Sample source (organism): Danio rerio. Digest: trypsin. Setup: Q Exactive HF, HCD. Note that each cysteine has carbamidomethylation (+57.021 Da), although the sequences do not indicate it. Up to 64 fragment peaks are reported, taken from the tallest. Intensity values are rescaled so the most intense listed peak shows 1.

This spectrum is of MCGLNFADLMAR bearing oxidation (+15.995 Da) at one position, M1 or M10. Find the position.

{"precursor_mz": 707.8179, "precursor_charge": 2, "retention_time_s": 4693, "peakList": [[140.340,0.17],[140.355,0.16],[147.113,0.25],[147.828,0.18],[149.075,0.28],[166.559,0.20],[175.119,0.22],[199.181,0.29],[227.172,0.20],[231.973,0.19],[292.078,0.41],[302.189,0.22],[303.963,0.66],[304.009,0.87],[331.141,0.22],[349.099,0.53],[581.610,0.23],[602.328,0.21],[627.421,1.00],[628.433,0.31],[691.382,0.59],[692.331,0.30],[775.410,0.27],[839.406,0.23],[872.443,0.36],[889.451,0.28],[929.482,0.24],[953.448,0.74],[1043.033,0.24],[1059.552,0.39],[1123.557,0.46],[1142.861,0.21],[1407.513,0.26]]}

The modification must be on M10, not on M1, to fit b(3) at 349.099, y(8) at 953.448 and y(10) at 1123.557. The residue carrying it is M10: MCGLNFADLM[+15.9949]AR.

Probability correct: 0.99
Assignments: y(1) 175.119, b(2) 292.078, int. CGL 331.141, b(3) 349.099, y(6) 692.331, y(7)-CH4SO 775.410, y(7) 839.406, y(8)-CH4SO 889.451, y(8) 953.448, y(10)-CH4SO 1059.552, y(10) 1123.557